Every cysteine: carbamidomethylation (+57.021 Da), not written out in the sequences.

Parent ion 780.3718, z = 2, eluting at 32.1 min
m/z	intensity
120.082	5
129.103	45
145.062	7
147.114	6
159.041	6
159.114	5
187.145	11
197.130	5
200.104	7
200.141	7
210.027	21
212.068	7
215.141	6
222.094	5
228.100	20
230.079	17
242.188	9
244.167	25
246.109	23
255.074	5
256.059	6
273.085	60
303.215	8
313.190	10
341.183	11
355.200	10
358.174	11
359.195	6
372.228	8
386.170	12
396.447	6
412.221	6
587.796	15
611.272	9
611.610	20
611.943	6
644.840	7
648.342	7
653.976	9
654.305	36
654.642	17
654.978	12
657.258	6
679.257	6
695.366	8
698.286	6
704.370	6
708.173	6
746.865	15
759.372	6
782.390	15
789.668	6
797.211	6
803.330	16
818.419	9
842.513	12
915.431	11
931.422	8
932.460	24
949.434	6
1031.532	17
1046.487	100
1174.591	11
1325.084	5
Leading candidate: [+43.0058]-DNLKPEGDFEQPK - fairly confident, 85%
Mods: carbamylation on the N-terminus
Chemical formula: C67H102N18O25
Share of listed intensity explained: 42%
Cleavages seen: 9 of 12
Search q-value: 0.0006
Protein's organism: Trichoplusia ni
Measured neutral mass: 1558.729 Da
Annotation: 147.11 -> y(1)+ +K, 244.17 -> y(2)+ +P, 372.23 -> y(3)+ +Q, 648.34 -> y(5)+ +FE, 949.43 -> y(8)+ +EGD, 1046.49 -> y(9)+ +P, 1174.59 -> y(10)+ +K, 587.80 -> y(10)++, 159.04 -> b(1)+ +[+43.0058]-D, 273.09 -> b(2)+ +N, 386.17 -> b(3)+ +L, 129.10 -> y(1)-H2O+, 355.20 -> y(3)-NH3+, 931.42 -> y(8)-H2O+, 255.07 -> b(2)-H2O+, 256.06 -> b(2)-NH3+, 358.17 -> a(3)+, 412.22 -> internal-KPEG, 120.08 -> immonium F

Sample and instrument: Origin (species): Trichoplusia ni. Sample conditions: strain: High Five cells; material: purified recombinant human UBR4/KCMF1/CALM1 complex with copurified insect proteins; extract: HisTrap affinity and size-exclusion purification. Protease for the digest: trypsin. Instrument = Orbitrap Exploris 480; fragmentation = HCD.